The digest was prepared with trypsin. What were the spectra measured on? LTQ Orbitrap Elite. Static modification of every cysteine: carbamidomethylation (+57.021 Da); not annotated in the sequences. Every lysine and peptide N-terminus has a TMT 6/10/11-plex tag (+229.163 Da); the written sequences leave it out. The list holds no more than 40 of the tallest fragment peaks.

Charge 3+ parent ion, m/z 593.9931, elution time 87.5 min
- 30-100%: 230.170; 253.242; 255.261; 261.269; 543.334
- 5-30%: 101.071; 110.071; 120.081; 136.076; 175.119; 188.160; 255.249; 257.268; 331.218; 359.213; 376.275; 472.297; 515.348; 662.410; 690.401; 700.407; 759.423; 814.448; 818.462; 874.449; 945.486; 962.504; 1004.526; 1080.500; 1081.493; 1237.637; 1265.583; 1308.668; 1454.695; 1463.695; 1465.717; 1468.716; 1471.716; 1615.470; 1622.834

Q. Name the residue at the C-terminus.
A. Lysine, i.e. K.

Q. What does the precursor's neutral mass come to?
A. 1778.957 Da, obtained as 3 × (m/z − 1.00728).

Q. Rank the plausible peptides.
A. EIAFQADEDRK
Assignment confidence: very high

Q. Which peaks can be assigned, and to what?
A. immonium Q (101.071); immonium F (120.081); intact tag (230.170); a1 (331.218); b1 (359.213); y1 (376.275); b2 (472.297); b3 (543.334); a4 (662.410); b4 (690.401); y4-NH3 (759.423); b5 (818.462); y5-NH3 (874.449); y6-NH3 (945.486); y6 (962.504); b7 (1004.526); y8 (1237.637); y9 (1308.668)

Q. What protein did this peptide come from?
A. Myosin heavy chain 6/7 (MGAL_10B042719, A0A8B6H7X6), residues 3439 to 3449 (shared; other genes: 2).